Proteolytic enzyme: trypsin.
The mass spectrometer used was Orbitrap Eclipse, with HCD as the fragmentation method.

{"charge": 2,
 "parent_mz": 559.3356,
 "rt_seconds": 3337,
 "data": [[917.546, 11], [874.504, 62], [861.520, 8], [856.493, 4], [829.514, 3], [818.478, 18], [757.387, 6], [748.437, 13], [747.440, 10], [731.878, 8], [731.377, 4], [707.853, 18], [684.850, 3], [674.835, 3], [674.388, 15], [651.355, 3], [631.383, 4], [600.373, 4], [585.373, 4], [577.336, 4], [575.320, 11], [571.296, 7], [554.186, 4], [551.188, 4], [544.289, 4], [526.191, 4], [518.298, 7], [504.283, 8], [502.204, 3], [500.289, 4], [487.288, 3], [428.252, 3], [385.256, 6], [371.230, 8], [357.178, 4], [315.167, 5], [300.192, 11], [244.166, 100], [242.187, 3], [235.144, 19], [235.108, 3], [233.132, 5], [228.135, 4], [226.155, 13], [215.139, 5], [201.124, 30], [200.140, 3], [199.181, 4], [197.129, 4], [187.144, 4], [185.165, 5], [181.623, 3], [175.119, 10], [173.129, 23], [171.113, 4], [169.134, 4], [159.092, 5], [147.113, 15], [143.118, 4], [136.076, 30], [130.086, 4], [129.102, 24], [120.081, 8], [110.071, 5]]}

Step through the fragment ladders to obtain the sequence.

Precursor (2+) at m/z 559.3356: neutral mass 1116.657 Da.

y fragments, read from the C-terminus, starting with one water and one proton (19.018):
y1 147.113: +128.095 = K
y2 244.166: +97.053 = P
y4 487.288: +243.122 = a gap that fits D + K, or R + S (order open)
y5 600.373: +113.085 = L/I
y6 747.440: +147.067 = F
y7 818.478: +71.038 = A
y8 917.546: +99.068 = V
Gap from the last y ion to MH+: 200.12 = a gap that fits L/I + S, or T + V (order open)

Take a proton (1.007) as the start and read the b series from the N-terminus:
b2 201.124: +200.117 = a gap that fits L/I + S, or T + V (order open)
b3 300.192: +99.068 = V
b4 371.230: +71.038 = A
b5 518.298: +147.068 = F
b6 631.383: +113.085 = L/I
b8 874.504: +243.121 = a gap that fits D + K, or R + S (order open)
Remainder from the last b ion to MH+ minus water: 225.15 = a gap that fits K + P (order open)

So far the sequence reads [gap 200.117]VAFL[gap 243.121]PK, with masses in place of the unread parts. I and L are not distinguished.

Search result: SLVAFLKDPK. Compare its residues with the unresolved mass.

200.117 Da is SL, whose residues add up to 200.116.
243.121 Da is KD, whose residues add up to 243.122.
The peptide's calculated mass is 1116.654 Da.

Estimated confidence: secure, 99%
Fragment matches: 120.081 -> imm. F, 129.102 -> y1-H2O, 130.086 -> y1-NH3, 143.118 -> internal-VA-CO, 147.113 -> y1, 171.113 -> internal-VA, 173.129 -> a2, 201.124 -> b2, 226.155 -> y2-H2O, 242.187 -> internal-LK, 244.166 -> y2, 300.192 -> b3, 371.230 -> b4, 487.288 -> y4, 500.289 -> b5-H2O, 504.283 -> internal-FLKD, 518.298 -> b5, 600.373 -> y5, 631.383 -> b6, 747.440 -> y6, 818.478 -> y7, 856.493 -> b8-H2O, 874.504 -> b8, 917.546 -> y8